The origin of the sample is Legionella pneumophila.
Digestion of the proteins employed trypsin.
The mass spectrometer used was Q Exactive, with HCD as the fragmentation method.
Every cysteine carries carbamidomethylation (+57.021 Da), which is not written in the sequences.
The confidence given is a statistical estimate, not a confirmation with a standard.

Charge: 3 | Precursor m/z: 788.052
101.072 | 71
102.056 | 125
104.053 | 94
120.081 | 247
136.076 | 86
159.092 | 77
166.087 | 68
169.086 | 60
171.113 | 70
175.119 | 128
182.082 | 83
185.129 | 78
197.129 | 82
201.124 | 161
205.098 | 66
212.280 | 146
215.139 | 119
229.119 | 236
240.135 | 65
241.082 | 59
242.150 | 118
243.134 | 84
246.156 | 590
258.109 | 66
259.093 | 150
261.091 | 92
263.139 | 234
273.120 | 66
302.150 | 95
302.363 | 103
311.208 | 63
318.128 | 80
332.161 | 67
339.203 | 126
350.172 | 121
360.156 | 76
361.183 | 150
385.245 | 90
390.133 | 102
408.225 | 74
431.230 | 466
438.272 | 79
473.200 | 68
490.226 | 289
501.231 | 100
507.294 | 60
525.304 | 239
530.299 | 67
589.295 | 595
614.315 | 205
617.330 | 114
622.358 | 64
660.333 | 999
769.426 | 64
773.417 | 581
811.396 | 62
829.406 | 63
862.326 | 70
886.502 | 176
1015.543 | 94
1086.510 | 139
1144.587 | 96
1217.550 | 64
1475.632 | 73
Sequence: VESGQLSQQEMEELLAVEDAR selected as M+1
Probability: 90%
Lower-ranked matches: -
Chemical formula: C97H161N27O39S
Monoisotopic mass: 2360.1166 Da
Backbone bonds with an ion: 15 of 20
Ions assigned:
* 660.333 = y6+
* 589.295 = y5+
* 246.156 = y2+
* 773.417 = y7+
* 490.226 = y4+
* 229.119 = b2+
* 614.315 = b6+
* 886.502 = y8+
* 201.124 = a2+
* 259.093 = int EE
* 361.183 = y3+
* 1086.510 = b10+
* 175.119 = y1+
* 102.056 = immonium E
* 215.139 = int EL-CO
* 242.150 = int QL
* 390.133 = int EME
* 501.231 = b5+
* 1144.587 = y10+
* 1015.543 = y9+
* 104.053 = immonium M
* 261.091 = int EM
* 243.134 = int EL
* 185.129 = int LA
* 1475.632 = b13+
* 101.072 = immonium Q
* 171.113 = int AV
* 473.200 = y4-NH3+
* 273.120 = int SGQ
* 258.109 = int QE
* 1217.550 = b11+
* 829.406 = b8+
* 811.396 = b8-H2O+
* 241.082 = int EE-H2O